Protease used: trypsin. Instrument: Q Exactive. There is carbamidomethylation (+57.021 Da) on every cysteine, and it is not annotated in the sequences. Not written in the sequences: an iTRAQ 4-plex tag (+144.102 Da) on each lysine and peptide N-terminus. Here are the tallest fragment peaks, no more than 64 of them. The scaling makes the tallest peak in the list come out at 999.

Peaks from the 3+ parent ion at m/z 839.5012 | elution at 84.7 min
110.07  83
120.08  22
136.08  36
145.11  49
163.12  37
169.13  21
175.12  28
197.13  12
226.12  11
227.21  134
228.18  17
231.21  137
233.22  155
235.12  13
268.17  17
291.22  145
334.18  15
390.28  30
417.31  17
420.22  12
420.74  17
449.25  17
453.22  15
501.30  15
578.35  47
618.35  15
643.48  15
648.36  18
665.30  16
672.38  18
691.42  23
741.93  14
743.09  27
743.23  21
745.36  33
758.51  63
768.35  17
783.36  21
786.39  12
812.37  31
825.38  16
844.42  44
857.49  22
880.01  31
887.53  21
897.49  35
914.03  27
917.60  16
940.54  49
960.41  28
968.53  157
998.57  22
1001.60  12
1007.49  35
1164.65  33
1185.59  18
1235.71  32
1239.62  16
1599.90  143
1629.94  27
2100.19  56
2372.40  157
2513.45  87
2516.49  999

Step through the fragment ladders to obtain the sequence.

The precursor, m/z 839.5012 with charge state 3+, has neutral mass 2515.482 Da.

y ladder, starting at 19.018 for water plus a proton, read from the C-terminus:
y1 291.22: +272.20 = K(+144.10)
y2 390.28: +99.06 = V
y4 578.35: +188.07 = a gap that could be G + M, or S + T
y5 691.42: +113.07 = L/I
y7 917.60: +226.18 = a gap consistent with L/I + L/I
y ion 1629.94: +712.34 = a stretch of undetermined residues
y ion 2100.19: +470.25 = a stretch of undetermined residues
What is left from the last y ion to MH+: 416.30 = K(+144.10) with the terminal +144.10

Starting from a proton (1.007), the b series reads from the N-terminus:
b1 417.31: +416.30 = K(+144.10) with the terminal +144.10
b3 643.48: +226.17 = a gap consistent with L/I + L/I
b4 758.51: +115.03 = D
b ion 1001.60: +243.09 = a gap that could be D + Q, or E + N, or G + W
b ion 1599.90: +598.30 = a stretch of undetermined residues

From b 758.51, y 1629.94 and the neutral mass: 129.05 = E
From b 1001.60, y 1629.94 and the neutral mass: 114.04 = a gap consistent with N, or G + G

What the steps support is K<226.17>DE<114.04><598.30><226.18>L<188.07>VK; they leave the rest open. Any L could be I.

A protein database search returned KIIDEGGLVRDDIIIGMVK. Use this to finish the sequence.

Gap 226.17 -> II (226.168)
Gap 114.04 -> GG (114.043)
Gap 598.30 -> LVRDD (598.307)
Gap 226.18 -> II (226.168)
Gap 188.07 -> GM (188.062)
The whole peptide comes to 2515.477 Da, against 2515.482 measured.

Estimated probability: 99%
Labelled peaks: 145.11 -> tag ion, 291.22 -> y1, 390.28 -> y2, 417.31 -> b1, 501.30 -> b7^2+, 578.35 -> y4, 643.48 -> b3, 691.42 -> y5, 758.51 -> b4, 880.01 -> y15^2+, 917.60 -> y7, 998.57 -> b16^2+, 1001.60 -> b7, 1599.90 -> b12, 1629.94 -> y14, 2100.19 -> y18, 2516.49 -> prec